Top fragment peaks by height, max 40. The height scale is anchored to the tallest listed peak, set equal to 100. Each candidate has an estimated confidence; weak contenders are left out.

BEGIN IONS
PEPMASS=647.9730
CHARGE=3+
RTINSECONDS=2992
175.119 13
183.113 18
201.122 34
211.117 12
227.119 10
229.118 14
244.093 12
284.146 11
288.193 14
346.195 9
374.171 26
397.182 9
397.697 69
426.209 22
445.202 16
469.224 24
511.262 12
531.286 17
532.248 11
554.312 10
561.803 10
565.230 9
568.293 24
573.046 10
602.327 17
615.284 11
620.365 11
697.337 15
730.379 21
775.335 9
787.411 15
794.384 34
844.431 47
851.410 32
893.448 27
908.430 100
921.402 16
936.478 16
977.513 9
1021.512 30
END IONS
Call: EVYASQDQLGGPEVM[+15.9949]FR
Estimated confidence: 0.99
Mods: oxidation on M15
Elemental formula: C84H128N22O29S
Theoretical neutral mass: 1940.8938 Da
Backbone bonds with an ion: 9 of 16
Source protein: Acetyl-CoA carboxylase ACC1 (ACC1, S8FE00)
Protein's organism: Toxoplasma gondii
Observed mass: 1940.897 Da
Order not fixed by the main ion series: E1-V2, Y3-Q8, M15-F16
Matched peaks: y8 = 908.430 | y6^2+ = 397.697 | y8-CH4SO = 844.431 | y6 = 794.384 | a2 = 201.122 | y7 = 851.410 | y9 = 1021.512 | b3-H2O = 374.171 | y3 = 469.224 | y4 = 568.293 | y7^2+ = 426.209 | b8 = 921.402 | y5 = 697.337 | y7-CH4SO = 787.411 | b2 = 229.118 | y1 = 175.119 | y9^2+ = 511.262 | internal QD = 244.093 | b5-H2O = 532.248 | b7-H2O = 775.335

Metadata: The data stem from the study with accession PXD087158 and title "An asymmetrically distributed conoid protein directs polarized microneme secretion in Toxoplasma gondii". In terms of species, the sample is from Toxoplasma gondii ME49. Biotinylated proteins enriched on streptavidin magnetic beads, separated by SDS-PAGE, in-gel reduced, alkylated and trypsin-digested; peptides analysed by LC-MS/MS on Orbitrap Astral and Orbitrap Eclipse. Sample details: extract: streptavidin enrichment of biotinylated proteins, in-gel tryptic digest. Digestion of the proteins employed trypsin.